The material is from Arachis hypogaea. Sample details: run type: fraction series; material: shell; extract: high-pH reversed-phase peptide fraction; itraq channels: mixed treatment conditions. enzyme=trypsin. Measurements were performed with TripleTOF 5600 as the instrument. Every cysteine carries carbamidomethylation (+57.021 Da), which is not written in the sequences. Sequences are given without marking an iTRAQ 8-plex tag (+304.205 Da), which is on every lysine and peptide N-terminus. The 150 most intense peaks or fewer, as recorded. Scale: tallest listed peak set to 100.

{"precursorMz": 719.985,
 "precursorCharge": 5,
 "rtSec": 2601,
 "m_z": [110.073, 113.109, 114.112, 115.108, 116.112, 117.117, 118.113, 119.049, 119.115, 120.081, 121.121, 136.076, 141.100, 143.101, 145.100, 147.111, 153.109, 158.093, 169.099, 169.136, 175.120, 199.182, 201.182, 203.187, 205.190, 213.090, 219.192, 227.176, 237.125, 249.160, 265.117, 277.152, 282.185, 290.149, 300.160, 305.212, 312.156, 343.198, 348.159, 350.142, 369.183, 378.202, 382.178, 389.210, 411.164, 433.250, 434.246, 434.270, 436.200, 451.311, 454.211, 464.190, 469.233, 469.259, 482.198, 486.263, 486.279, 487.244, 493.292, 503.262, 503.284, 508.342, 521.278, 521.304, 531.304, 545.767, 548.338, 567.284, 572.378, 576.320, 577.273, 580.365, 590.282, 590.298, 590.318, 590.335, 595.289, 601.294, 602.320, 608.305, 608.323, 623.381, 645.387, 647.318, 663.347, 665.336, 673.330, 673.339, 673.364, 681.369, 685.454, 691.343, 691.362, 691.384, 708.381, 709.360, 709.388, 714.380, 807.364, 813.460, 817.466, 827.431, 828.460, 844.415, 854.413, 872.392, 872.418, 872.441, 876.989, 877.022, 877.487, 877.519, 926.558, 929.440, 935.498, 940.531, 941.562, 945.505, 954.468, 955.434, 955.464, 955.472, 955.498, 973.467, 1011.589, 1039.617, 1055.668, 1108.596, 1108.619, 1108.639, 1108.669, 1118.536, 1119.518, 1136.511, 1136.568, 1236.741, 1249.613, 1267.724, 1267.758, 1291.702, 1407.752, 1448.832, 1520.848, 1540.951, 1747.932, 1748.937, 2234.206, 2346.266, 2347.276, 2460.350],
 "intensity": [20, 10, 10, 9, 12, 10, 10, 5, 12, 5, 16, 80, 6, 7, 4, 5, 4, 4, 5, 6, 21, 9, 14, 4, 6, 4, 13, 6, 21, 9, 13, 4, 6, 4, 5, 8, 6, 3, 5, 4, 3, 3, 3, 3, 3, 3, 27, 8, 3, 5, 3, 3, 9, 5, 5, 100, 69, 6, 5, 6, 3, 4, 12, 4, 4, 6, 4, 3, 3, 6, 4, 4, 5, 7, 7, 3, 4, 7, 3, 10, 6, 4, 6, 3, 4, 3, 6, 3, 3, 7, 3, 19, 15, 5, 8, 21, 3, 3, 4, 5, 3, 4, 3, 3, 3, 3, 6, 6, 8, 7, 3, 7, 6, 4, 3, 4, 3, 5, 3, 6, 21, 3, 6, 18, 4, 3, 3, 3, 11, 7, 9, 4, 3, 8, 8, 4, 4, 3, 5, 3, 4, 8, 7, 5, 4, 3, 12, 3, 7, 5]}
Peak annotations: 175.120: y1, 290.149: y2, 389.210: y3, 486.263: y4, 601.294: y5, 714.380: y6, 940.531: y8, 1011.589: y9, 1108.639: y10, 1540.951: y11, 877.022: y13^2+, 2234.206: y18, 2347.276: y19, 2460.350: y20, 521.278: b2, 608.323: b3, 709.360: b4, 872.441: b5, 973.467: b6, 1249.613: b8, 158.093: y1-NH3, 469.233: y4-NH3, 1108.619: y18-H2O^2+, 503.284: b2-H2O, 590.318: b3-H2O, 691.362: b4-H2O, 854.413: b5-H2O, 955.464: b6-H2O, 1118.536: b7-H2O, 493.292: a2, 681.369: a4, 141.100: internal-PA-CO, 169.099: internal-PA, 199.182: internal-LL-CO, 227.176: internal-LL, 237.125: internal-TY-CO, 249.160: internal-YL-CO, 265.117: internal-TY, 277.152: internal-YL, 312.156: internal-DPV, 378.202: internal-TYL, 411.164: internal-DASH, 548.338: internal-DK, 623.381: internal-PALLID, 645.387: internal-PDK, 926.558: internal-PDKPAL, 110.073: Imm-H, 136.076: Imm-Y, 305.212: tag ion, 113.109: reporter, 114.112: reporter, 115.108: reporter, 116.112: reporter, 117.117: reporter, 118.113: reporter, 119.115: reporter, 121.121: reporter, 877.519: y13^2+ 13C
Best match: ESSTYTYLLADASHPDKPALLIDPVDR [0.99]
PTMs: only the fixed ones
Elemental formula: C147[13C]14H255N39[15N]2O51
Calculated monoisotopic mass: 3594.9031 Da
Share of listed intensity explained: 55%
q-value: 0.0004
Observed mass: 3594.889 Da
Order not shown by the fragments: E1-S2, A10-H14, P15-D16